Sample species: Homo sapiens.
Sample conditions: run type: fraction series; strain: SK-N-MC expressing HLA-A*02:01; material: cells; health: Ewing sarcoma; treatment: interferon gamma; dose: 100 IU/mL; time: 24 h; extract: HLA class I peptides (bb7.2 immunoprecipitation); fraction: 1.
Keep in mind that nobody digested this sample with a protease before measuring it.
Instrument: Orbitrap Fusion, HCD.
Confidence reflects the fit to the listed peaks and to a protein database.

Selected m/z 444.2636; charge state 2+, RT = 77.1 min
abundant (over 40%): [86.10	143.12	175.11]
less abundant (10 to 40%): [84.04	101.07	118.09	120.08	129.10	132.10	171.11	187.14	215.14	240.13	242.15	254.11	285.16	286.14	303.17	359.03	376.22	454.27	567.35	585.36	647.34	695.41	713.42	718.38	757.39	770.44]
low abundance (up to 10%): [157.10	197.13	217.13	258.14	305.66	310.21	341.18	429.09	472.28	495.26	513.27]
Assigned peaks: 84.04: imm Q-NH3, 86.10: imm L/I, 101.07: imm Q, 118.09: y1, 157.10: y2-H2O, 175.11: y2, 187.14: a2, 197.13: b2-H2O, 215.14: b2, 240.13: internal LSG-H2O, 258.14: internal LSG, 285.16: y3-H2O, 286.14: y3-NH3, 303.17: y3, 310.21: b3-H2O, 454.27: b5-H2O, 472.28: b5, 567.35: b6-H2O, 585.36: b6, 695.41: b7-H2O, 713.42: b7, 770.44: b8
Hits: {"LTLSGIQGV": "99%"}
Modifications: none | Share of listed intensity explained: 56% | Cleavages seen: 5 of 8 | Protein's organism: Homo sapiens | Order taken from the database: L1-T2, L3-G5
Likely interfering peptide: AVAPSSPFL/2 at m/z 444.75, with 132.10: y1, 171.11: b2, 242.15: b3, 376.22: y3, 513.27: b6, 647.34: y6, 718.38: y7, 757.39: b8